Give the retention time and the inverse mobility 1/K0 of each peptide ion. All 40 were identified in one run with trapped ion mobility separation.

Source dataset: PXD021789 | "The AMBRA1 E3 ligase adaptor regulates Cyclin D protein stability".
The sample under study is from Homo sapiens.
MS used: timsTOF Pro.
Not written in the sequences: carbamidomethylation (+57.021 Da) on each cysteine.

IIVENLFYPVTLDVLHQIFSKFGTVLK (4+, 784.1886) RT 46.9 min; 1/K0 = 1.000
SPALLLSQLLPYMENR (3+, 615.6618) RT 36.9 min; 1/K0 = 0.886
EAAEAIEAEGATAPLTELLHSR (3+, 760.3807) RT 27.6 min; 1/K0 = 1.045
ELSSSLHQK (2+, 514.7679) RT 0.7 min; 1/K0 = 0.867
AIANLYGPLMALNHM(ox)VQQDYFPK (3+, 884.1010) RT 32.9 min; 1/K0 = 0.993
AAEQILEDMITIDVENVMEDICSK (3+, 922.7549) RT 46.9 min; 1/K0 = 1.018
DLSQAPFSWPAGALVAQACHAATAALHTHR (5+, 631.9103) RT 34.8 min; 1/K0 = 0.868
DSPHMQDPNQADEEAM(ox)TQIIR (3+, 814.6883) RT 15.9 min; 1/K0 = 0.951
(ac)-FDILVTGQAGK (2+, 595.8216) RT 46.7 min; 1/K0 = 0.881
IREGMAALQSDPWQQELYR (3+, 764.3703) RT 22.8 min; 1/K0 = 0.931
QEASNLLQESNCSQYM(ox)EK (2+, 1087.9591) RT 14.2 min; 1/K0 = 1.198
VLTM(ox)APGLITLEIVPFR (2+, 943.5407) RT 35.7 min; 1/K0 = 1.142
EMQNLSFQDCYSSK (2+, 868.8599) RT 16.6 min; 1/K0 = 1.078
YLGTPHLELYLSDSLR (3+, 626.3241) RT 26.6 min; 1/K0 = 0.879
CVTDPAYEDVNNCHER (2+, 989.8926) RT 10.3 min; 1/K0 = 1.201
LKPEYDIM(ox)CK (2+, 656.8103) RT 10.1 min; 1/K0 = 0.963
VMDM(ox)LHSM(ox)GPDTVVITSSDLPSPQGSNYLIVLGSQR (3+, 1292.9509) RT 30.3 min; 1/K0 = 1.170
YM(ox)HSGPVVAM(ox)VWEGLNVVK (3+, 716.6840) RT 25.7 min; 1/K0 = 0.919
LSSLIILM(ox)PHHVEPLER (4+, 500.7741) RT 21.9 min; 1/K0 = 0.864
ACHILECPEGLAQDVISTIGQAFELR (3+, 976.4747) RT 43.4 min; 1/K0 = 1.050
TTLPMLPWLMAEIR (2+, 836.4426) RT 39.7 min; 1/K0 = 1.075
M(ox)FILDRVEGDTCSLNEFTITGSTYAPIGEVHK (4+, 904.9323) RT 28.8 min; 1/K0 = 1.135
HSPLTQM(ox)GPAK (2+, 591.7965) RT 3.3 min; 1/K0 = 0.892
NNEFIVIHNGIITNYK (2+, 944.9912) RT 22.2 min; 1/K0 = 1.197
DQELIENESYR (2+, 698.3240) RT 12.7 min; 1/K0 = 0.981
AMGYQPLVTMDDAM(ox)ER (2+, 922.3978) RT 20.5 min; 1/K0 = 1.118
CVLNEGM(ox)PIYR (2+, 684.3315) RT 15.0 min; 1/K0 = 0.971
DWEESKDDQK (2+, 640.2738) RT 0.2 min; 1/K0 = 0.935
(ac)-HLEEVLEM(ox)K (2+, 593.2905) RT 10.9 min; 1/K0 = 0.917
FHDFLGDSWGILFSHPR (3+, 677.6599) RT 31.3 min; 1/K0 = 0.975
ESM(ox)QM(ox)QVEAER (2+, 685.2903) RT 3.5 min; 1/K0 = 0.939
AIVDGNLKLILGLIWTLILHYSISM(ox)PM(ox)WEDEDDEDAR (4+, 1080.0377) RT 47.1 min; 1/K0 = 1.004
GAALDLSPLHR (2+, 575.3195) RT 16.6 min; 1/K0 = 0.916
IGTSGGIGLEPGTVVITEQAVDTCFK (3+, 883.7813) RT 29.4 min; 1/K0 = 1.133
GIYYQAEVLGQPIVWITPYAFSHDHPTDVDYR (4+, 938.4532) RT 34.6 min; 1/K0 = 1.124
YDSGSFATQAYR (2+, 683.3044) RT 12.9 min; 1/K0 = 0.970
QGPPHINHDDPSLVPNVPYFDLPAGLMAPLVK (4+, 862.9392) RT 35.9 min; 1/K0 = 1.048
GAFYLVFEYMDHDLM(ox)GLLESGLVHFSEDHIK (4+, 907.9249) RT 46.8 min; 1/K0 = 1.090
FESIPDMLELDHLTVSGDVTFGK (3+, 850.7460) RT 33.6 min; 1/K0 = 0.985
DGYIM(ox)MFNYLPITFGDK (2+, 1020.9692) RT 36.5 min; 1/K0 = 1.197